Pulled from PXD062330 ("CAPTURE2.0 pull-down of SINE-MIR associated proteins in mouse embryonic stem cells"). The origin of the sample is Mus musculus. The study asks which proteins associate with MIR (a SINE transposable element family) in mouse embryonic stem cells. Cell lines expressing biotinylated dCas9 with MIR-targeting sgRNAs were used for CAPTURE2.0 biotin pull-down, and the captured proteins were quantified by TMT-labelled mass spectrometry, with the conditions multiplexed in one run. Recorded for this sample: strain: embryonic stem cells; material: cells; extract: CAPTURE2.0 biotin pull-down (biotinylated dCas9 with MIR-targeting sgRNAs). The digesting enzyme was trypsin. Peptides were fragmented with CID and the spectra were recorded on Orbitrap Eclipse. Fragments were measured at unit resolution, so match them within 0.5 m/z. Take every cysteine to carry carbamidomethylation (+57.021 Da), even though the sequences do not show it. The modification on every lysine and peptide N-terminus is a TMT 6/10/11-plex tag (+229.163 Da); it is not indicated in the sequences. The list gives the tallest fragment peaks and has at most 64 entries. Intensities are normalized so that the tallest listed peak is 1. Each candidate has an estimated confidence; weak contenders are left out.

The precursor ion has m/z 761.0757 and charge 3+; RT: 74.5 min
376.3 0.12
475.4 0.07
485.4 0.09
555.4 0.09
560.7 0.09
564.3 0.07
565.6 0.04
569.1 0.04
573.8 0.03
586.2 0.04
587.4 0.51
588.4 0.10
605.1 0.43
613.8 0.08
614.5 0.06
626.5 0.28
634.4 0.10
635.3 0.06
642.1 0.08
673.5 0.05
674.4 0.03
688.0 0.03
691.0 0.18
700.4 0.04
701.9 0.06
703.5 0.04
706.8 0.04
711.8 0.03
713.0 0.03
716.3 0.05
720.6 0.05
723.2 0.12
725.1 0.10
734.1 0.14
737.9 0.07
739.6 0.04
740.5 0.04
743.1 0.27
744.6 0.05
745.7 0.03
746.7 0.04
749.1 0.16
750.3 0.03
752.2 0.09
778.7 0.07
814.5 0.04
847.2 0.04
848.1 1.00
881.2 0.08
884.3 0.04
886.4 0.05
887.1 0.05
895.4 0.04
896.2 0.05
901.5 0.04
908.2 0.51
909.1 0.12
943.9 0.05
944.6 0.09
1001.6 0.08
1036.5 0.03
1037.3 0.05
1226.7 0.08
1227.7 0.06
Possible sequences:
#1 ESEEMSVVFISNLPNK, probability 90%
Mods: only the fixed ones; Chemical formula: C95[13C]8H167N21[15N]2O32S; Calculated mass: 2280.2077 Da; Mass error: -1.1 ppm; Explained intensity: 36%; Cleavages seen: 7 of 15; Order not fixed by the main ion series: E1-V8, P14-N15
Marked peaks:
ion	m/z
y1	376.3
b8²⁺	560.7
y3	587.4
y3 iso1	588.4
b9²⁺	634.4
b10²⁺	691.0
y4	700.4
b11²⁺	734.1
y5	814.5
b13²⁺	848.1
y6	901.5
b15-H2O²⁺	944.6